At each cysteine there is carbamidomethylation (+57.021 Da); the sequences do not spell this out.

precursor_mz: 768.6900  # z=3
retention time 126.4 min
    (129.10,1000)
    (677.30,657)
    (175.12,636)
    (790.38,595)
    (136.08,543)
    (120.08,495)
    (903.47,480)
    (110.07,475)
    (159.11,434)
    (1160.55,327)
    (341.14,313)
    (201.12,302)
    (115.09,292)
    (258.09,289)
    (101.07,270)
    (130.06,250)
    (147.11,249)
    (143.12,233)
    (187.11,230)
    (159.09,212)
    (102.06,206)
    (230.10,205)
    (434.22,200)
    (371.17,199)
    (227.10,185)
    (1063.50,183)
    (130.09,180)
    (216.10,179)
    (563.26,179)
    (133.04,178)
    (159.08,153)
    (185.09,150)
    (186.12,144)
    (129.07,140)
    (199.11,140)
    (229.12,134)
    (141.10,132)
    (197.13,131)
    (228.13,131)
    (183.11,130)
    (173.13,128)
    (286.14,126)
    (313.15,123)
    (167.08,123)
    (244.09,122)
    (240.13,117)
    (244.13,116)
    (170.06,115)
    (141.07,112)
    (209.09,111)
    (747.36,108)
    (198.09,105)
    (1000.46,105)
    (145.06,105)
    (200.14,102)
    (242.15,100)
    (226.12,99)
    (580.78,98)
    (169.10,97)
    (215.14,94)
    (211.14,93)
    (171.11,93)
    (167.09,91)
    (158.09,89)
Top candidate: SVGSQWASPENPCLINECVR picked at isotope +1, 85%
Modified residues: only the fixed ones
Molecular formula: C96H151N29O33S2
Explained intensity: 42%
Bonds covered: 10 of 19
Neutral mass: 2303.048 Da (M+1 peak)
Ions assigned:
    (129.10,1000) "unknown"
    (677.30,657) "y5+"
    (175.12,636) "y1+"
    (790.38,595) "y6+"
    (136.08,543) "unknown"
    (120.08,495) "unknown"
    (903.47,480) "y7+"
    (110.07,475) "unknown"
    (159.11,434) "a2+"
    (1160.55,327) "y9+"
    (341.14,313) "internal PEN"
    (201.12,302) "unknown"
    (115.09,292) "unknown"
    (258.09,289) "unknown"
    (101.07,270) "immonium Q"
    (130.06,250) "unknown"
    (147.11,249) "unknown"
    (143.12,233) "unknown"
    (187.11,230) "b2+"
    (159.09,212) "immonium W"
    (102.06,206) "immonium E"
    (230.10,205) "unknown"
    (434.22,200) "y3+"
    (371.17,199) "internal PCL"
    (227.10,185) "unknown"
    (1063.50,183) "y8+"
    (130.09,180) "unknown"
    (216.10,179) "unknown"
    (563.26,179) "y4+"
    (133.04,178) "immonium C(cam)"
    (159.08,153) "unknown"
    (185.09,150) "unknown"
    (186.12,144) "unknown"
    (129.07,140) "unknown"
    (199.11,140) "unknown"
    (229.12,134) "unknown"
    (141.10,132) "unknown"
    (197.13,131) "unknown"
    (228.13,131) "unknown"
    (183.11,130) "unknown"
    (173.13,128) "unknown"
    (286.14,126) "unknown"
    (313.15,123) "b4-H2O+"
    (167.08,123) "unknown"
    (244.09,122) "unknown"
    (240.13,117) "unknown"
    (244.13,116) "b3+"
    (170.06,115) "unknown"
    (141.07,112) "unknown"
    (209.09,111) "unknown"
    (747.36,108) "unknown"
    (198.09,105) "unknown"
    (1000.46,105) "unknown"
    (145.06,105) "unknown"
    (200.14,102) "unknown"
    (242.15,100) "unknown"
    (226.12,99) "b3-H2O+"
    (580.78,98) "y9++"
    (169.10,97) "b2-H2O+"
    (215.14,94) "unknown"
    (211.14,93) "unknown"
    (171.11,93) "unknown"
    (167.09,91) "unknown"
    (158.09,89) "y1-NH3+"

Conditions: In terms of species, the sample is from Homo sapiens. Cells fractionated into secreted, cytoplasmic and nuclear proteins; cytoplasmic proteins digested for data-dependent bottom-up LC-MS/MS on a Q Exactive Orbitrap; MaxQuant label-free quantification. Conditions of this sample: strain: HUVEC (primary human umbilical vein endothelial cells); material: endothelial cells; extract: cytoplasmic protein fraction; treatment: untreated control; method: Q Exactive, data-dependent acquisition, label-free. Protease used: trypsin. How were the ions fragmented? By HCD.